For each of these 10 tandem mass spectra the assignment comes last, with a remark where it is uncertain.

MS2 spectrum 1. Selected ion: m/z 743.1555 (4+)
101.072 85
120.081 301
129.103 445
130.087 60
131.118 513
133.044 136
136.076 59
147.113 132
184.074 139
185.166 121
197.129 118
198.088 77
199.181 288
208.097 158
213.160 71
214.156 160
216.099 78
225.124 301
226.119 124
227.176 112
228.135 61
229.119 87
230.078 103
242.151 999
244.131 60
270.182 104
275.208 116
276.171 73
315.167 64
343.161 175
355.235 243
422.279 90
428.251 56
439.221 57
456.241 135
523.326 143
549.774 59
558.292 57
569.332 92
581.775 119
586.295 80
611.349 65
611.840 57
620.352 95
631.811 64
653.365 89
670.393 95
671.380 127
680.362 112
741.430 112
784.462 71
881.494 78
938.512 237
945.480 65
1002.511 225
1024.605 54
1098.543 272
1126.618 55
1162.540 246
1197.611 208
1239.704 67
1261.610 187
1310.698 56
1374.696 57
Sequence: IQLIDNLLDKVNTLIVC(+57.02)GGM(+15.99)AFTFKK isolated at M+2, low / IQLIDN(+0.98)LLDKVNTLIVC(+57.02)GGM(+15.99)AFTFKK isolated at M+1, very low / IQLIDNLLDKVN(+0.98)TLIVC(+57.02)GGM(+15.99)AFTFKK isolated at M+1, very low
Deamidation and a 13C precursor both add about 1 Da.
Protein match: Phosphoglycerate kinase (pgk-1, P38667)
Precursor neutral mass: 2968.593 Da (M+2 peak)
Ions assigned, taking the likeliest candidate: 147.113 -> y1, 275.208 -> y2, 422.279 -> y3, 523.326 -> y4, 670.393 -> y5, 741.430 -> y6, 945.480 -> y8, 1002.511 -> y9, 1162.540 -> y10, 581.775 -> y10 2+, 1261.610 -> y11, 1374.696 -> y12, 242.151 -> b2, 355.235 -> b3, 129.103 -> y1-H2O, 130.087 -> y1-NH3, 653.365 -> y5-NH3, 881.494 -> y8-CH4SO, 938.512 -> y9-CH4SO, 1098.543 -> y10-CH4SO, 549.774 -> y10-CH4SO 2+, 1197.611 -> y11-CH4SO, 1310.698 -> y12-CH4SO, 225.124 -> b2-NH3, 680.362 -> b6-NH3, 214.156 -> a2, 185.166 -> internal IV-CO, 198.088 -> internal NT-H2O, 199.181 -> internal LI-CO, 213.160 -> internal IV, 216.099 -> internal NT, 227.176 -> internal LI, 228.135 -> internal NL, 229.119 -> internal ID, 230.078 -> internal DN, 244.131 -> internal DK, 276.171 -> internal FK, 315.167 -> internal VNT, 343.161 -> internal IDN, 428.251 -> internal VNTL, 101.072 -> imm Q, 120.081 -> imm F, 133.044 -> imm C(cam)

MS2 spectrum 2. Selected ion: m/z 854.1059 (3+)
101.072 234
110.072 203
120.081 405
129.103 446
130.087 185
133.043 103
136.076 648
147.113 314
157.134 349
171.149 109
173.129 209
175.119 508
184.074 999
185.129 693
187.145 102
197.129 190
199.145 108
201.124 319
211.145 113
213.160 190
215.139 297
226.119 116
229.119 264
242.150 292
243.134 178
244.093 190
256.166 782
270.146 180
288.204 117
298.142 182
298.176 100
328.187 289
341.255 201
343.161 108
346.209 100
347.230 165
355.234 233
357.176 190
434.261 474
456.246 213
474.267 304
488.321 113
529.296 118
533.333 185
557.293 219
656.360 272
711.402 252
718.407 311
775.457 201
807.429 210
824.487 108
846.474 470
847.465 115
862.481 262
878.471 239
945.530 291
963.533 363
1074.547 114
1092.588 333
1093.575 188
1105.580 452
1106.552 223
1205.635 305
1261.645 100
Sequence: VTDGALVVVDTVEGVC(+57.02)VQTETVLR isolated at M+1, moderate
Precursor neutral mass: 2559.296 Da (M+1 peak)
Ions assigned: 175.119 -> y1, 288.204 -> y2, 488.321 -> y4, 718.407 -> y6, 846.474 -> y7, 945.530 -> y8, 1105.580 -> y9, 1261.645 -> y11, 201.124 -> b2, 557.293 -> b6, 656.360 -> b7, 298.142 -> b3-H2O, 173.129 -> a2, 529.296 -> a6, 242.150 -> internal GAL, 244.093 -> internal DGA, 357.176 -> internal DGAL, 101.072 -> imm Q, 133.043 -> imm C(cam)

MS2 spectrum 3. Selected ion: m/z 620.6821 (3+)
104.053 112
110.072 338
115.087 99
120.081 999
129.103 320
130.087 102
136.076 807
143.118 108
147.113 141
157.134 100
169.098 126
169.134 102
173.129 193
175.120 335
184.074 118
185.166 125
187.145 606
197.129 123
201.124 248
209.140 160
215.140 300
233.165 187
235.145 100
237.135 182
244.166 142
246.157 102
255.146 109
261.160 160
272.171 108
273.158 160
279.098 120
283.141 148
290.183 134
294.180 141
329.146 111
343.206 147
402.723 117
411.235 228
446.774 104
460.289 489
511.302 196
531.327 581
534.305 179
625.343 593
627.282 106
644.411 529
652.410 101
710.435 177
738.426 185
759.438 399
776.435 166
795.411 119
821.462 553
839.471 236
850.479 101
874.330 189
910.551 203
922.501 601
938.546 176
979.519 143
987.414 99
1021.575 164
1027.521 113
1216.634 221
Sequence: SRVPANLTVYDIAGLTR(+14.02), low
Precursor neutral mass: 1859.024 Da
Ions assigned: 290.183 -> y2, 460.289 -> y4, 531.327 -> y5, 644.411 -> y6, 759.438 -> y7, 922.501 -> y8, 1021.575 -> y9, 343.206 -> b3, 511.302 -> b5, 625.343 -> b6, 738.426 -> b7, 839.471 -> b8, 938.546 -> b9, 1216.634 -> b11, 272.171 -> y2-H2O, 273.158 -> y2-NH3, 821.462 -> b8-H2O, 411.235 -> b8-H2O 2+, 710.435 -> a7, 910.551 -> a9, 169.098 -> internal PA, 169.134 -> internal VP-CO, 173.129 -> internal TV-CO, 187.145 -> internal LT-CO, 197.129 -> internal VP, 201.124 -> internal TV, 215.140 -> internal LT, 279.098 -> internal YD, 283.141 -> internal PAN, 136.076 -> imm Y

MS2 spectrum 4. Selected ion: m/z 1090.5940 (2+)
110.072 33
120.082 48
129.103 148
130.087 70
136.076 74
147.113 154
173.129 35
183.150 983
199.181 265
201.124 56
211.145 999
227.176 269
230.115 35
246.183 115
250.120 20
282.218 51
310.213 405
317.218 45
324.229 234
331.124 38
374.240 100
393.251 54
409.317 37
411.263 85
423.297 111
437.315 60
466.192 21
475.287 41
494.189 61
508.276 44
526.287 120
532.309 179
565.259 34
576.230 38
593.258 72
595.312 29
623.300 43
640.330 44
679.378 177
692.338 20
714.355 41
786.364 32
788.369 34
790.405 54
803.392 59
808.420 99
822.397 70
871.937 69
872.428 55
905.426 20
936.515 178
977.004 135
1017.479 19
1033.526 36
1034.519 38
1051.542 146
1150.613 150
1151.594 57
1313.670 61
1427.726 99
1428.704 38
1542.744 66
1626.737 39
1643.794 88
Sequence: LLPIVTDNYVDKEFGTGAVK isolated at M+1, very high
Mods: none
Share of listed intensity explained: 88%
Protein match: Valine--tRNA ligase, mitochondrial (cyt-20, P28350)
Precursor neutral mass: 2179.173 Da (M+1 peak)
Ions assigned: 147.113 -> y1, 246.183 -> y2, 317.218 -> y3, 374.240 -> y4, 475.287 -> y5, 532.309 -> y6, 679.378 -> y7, 808.420 -> y8, 936.515 -> y9, 1051.542 -> y10, 1150.613 -> y11, 1313.670 -> y12, 1427.726 -> y13, 714.355 -> y13 2+, 1542.744 -> y14, 1643.794 -> y15, 822.397 -> y15 2+, 871.937 -> y16 2+, 977.004 -> y18 2+, 227.176 -> b2, 324.229 -> b3, 437.315 -> b4, 129.103 -> y1-H2O, 130.087 -> y1-NH3, 790.405 -> y8-H2O, 1034.519 -> y10-NH3, 199.181 -> a2, 409.317 -> a4, 173.129 -> internal VT-CO, 183.150 -> internal LP-CO, 201.124 -> internal VT, 211.145 -> internal LP, 230.115 -> internal TGA, 310.213 -> internal PIV, 331.124 -> internal TDN, 411.263 -> internal PIVT, 423.297 -> internal LPIV, 494.189 -> internal TDNY, 526.287 -> internal PIVTD, 640.330 -> internal PIVTDN, 120.082 -> imm F, 136.076 -> imm Y

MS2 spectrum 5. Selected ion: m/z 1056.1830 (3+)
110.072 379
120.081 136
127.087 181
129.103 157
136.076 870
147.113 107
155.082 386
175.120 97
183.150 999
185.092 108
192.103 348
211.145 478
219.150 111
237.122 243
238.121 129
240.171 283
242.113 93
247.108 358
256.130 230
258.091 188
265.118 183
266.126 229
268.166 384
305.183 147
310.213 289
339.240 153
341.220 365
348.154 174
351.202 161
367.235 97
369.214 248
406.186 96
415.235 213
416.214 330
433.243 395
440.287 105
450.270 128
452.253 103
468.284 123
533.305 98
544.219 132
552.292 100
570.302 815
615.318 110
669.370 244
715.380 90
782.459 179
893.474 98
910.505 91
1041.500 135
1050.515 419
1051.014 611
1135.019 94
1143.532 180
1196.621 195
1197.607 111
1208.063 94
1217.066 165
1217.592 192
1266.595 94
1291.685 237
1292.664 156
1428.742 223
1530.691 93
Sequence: YTTGPIVFGEPC(+57.02)TNAQHSFFQLVHQGTK isolated at M+2, very high
Mods: carbamidomethylation on C12
Share of listed intensity explained: 81%
Protein match: Glucose-6-phosphate isomerase (pgi-1, Q7S986)
Precursor neutral mass: 3165.527 Da (M+2 peak)
Ions assigned: 147.113 -> y1, 305.183 -> y3, 433.243 -> y4, 570.302 -> y5, 669.370 -> y6, 782.459 -> y7, 910.505 -> y8, 1291.685 -> y11, 1428.742 -> y12, 1050.515 -> y18 2+, 1143.532 -> y20 2+, 1217.066 -> y21 2+, 1266.595 -> y22 2+, 265.118 -> b2, 129.103 -> y1-H2O, 415.235 -> y4-H2O, 416.214 -> y4-NH3, 552.292 -> y5-H2O, 893.474 -> y8-NH3, 1041.500 -> y18-H2O 2+, 1135.019 -> y20-NH3 2+, 1208.063 -> y21-H2O 2+, 247.108 -> b2-H2O, 348.154 -> b3-H2O, 615.318 -> b6-H2O, 237.122 -> a2, 127.087 -> internal GP-CO, 155.082 -> internal GP, 183.150 -> internal PI-CO, 211.145 -> internal PI, 238.121 -> internal TGP-H2O, 256.130 -> internal TGP, 258.091 -> internal PC(+57.02), 266.126 -> internal QH, 268.166 -> internal GPI, 310.213 -> internal PIV, 341.220 -> internal QLV, 367.235 -> internal GPIV, 369.214 -> internal TGPI, 544.219 -> internal PC(+57.02)TNA, 110.072 -> imm H, 120.081 -> imm F, 136.076 -> imm Y, 1051.014 -> y18 2+ M+1

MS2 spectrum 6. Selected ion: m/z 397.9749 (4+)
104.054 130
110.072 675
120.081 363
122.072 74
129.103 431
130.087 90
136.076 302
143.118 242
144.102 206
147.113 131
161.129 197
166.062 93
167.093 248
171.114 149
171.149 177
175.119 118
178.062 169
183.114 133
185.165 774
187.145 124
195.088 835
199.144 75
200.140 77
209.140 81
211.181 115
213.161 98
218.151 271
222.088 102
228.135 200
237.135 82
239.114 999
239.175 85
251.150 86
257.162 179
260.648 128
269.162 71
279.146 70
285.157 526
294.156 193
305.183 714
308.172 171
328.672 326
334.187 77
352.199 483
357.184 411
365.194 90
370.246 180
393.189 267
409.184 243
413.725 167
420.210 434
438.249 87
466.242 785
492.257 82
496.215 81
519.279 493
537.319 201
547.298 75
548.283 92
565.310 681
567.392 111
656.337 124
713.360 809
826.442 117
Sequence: unknown
Precursor neutral mass: 1587.870 Da

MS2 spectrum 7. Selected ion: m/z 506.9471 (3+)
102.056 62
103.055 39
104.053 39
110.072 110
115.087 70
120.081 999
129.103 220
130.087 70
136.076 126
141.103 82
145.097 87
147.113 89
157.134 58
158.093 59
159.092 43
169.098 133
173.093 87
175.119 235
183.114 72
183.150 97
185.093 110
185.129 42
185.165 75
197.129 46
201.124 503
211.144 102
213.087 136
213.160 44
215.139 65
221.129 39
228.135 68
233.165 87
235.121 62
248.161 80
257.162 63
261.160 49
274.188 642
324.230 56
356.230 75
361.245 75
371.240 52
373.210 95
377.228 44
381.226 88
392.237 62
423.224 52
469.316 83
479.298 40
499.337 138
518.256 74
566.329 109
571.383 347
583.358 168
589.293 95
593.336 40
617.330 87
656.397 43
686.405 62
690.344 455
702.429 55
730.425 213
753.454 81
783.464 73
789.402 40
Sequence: no reliable match
Precursor neutral mass: 1517.819 Da

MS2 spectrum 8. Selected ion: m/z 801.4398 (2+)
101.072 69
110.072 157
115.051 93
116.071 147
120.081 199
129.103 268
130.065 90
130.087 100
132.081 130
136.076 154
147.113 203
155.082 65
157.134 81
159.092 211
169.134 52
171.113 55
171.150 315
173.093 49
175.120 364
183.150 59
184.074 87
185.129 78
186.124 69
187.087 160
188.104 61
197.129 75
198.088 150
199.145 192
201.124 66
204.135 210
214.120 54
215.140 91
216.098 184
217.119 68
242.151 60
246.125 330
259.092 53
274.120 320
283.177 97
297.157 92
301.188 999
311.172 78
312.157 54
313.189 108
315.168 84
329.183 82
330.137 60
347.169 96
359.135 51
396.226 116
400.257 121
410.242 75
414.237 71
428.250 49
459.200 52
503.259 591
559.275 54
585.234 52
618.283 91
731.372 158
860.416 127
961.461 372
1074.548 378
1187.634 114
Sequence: VVNTLLTELDGVGDR isolated at M+1, high
Mods: none
Share of listed intensity explained: 38%
Protein match: Peroxisomal ATPase PEX1 (NCU01809, Q1K540)
Precursor neutral mass: 1600.865 Da (M+1 peak)
Ions assigned: 175.120 -> y1, 347.169 -> y3, 503.259 -> y5, 618.283 -> y6, 731.372 -> y7, 860.416 -> y8, 961.461 -> y9, 1074.548 -> y10, 1187.634 -> y11, 199.145 -> b2, 313.189 -> b3, 414.237 -> b4, 396.226 -> b4-H2O, 171.150 -> a2, 214.120 -> internal GVG, 297.157 -> internal VNT-H2O, 311.172 -> internal NTL-H2O, 315.168 -> internal VNT, 329.183 -> internal NTL, 428.250 -> internal VNTL

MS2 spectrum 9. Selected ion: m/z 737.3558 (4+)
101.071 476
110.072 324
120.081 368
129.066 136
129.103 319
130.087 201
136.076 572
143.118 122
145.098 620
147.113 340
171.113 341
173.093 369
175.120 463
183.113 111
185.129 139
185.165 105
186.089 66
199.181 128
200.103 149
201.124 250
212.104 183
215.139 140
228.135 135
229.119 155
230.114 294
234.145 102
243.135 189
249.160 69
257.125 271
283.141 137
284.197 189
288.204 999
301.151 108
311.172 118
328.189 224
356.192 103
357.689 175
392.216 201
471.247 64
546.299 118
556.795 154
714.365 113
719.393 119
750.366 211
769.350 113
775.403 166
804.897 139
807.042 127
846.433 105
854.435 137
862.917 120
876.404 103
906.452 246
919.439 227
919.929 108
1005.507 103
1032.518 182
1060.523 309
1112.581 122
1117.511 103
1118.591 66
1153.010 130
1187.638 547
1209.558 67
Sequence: TAGAQVIANSGHDDMIHDAVLDYYGRR isolated at M+1, high
Mods: none
Share of listed intensity explained: 43%
Protein match: Protein transport protein sec13 (nup-20, Q7RZF5)
Precursor neutral mass: 2945.394 Da (M+1 peak)
Ions assigned: 175.120 -> y1, 130.087 -> y3 3+, 714.365 -> y5, 357.689 -> y5 2+, 1112.581 -> y9, 556.795 -> y9 2+, 804.897 -> y13 2+, 919.929 -> y15 2+, 1117.511 -> y19 2+, 1153.010 -> y20 2+, 1209.558 -> y21 2+, 173.093 -> b2, 230.114 -> b3, 301.151 -> b4, 212.104 -> b3-H2O, 283.141 -> b4-H2O, 145.098 -> a2, 200.103 -> internal AGA, 257.125 -> internal GAQ, 284.197 -> internal VIA, 328.189 -> internal VLD, 356.192 -> internal GAQV, 101.071 -> imm Q, 110.072 -> imm H, 136.076 -> imm Y

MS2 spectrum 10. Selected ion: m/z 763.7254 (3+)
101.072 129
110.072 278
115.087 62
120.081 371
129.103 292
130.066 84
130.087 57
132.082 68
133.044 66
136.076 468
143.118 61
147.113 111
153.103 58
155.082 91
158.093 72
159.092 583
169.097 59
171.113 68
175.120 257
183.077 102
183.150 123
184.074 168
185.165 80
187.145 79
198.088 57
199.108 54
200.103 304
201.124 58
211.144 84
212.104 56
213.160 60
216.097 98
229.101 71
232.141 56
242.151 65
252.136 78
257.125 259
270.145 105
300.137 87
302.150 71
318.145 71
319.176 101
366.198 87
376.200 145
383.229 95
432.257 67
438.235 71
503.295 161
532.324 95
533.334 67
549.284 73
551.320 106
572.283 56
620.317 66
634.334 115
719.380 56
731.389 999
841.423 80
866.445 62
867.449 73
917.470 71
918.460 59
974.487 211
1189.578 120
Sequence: AQGFPAP(+15.99)TAIQSQGWPMALSGR isolated at M+2, moderate / AQGFP(+15.99)APTAIQSQGWPMALSGR isolated at M+2, very low
Positional isomers that this scan does not fully resolve.
Protein match: ATP-dependent RNA helicase dbp2 (drh-1, Q7SBC6)
Precursor neutral mass: 2288.154 Da (M+2 peak)
Ions assigned, taking the likeliest candidate: 175.120 -> y1, 232.141 -> y2, 319.176 -> y3, 432.257 -> y4, 503.295 -> y5, 634.334 -> y6, 731.389 -> y7, 366.198 -> y7 2+, 917.470 -> y8, 974.487 -> y9, 1189.578 -> y11, 200.103 -> b2, 257.125 -> b3, 572.283 -> b6, 158.093 -> y1-NH3, 302.150 -> y3-NH3, 183.077 -> b2-NH3, 169.097 -> internal PA, 198.088 -> internal QS-H2O, 201.124 -> internal LS, 216.097 -> internal QS, 229.101 -> internal PM, 242.151 -> internal IQ, 300.137 -> internal PMA, 101.072 -> imm Q, 120.081 -> imm F, 159.092 -> imm W

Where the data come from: In terms of species, the sample is from Neurospora crassa. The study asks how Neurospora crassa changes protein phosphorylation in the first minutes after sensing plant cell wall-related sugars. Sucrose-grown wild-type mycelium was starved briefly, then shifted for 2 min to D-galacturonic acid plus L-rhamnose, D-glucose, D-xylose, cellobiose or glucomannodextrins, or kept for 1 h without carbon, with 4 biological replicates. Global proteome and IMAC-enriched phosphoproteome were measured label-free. Sample details: strain: FGSC 2489; genotype: wild type; medium: Vogel's salts, pre-grown on 2% sucrose; treatment: cellobiose; dose: 0.5%; time: 2 minute. Digestion of the proteins employed trypsin. Acquisition instrument: Q Exactive.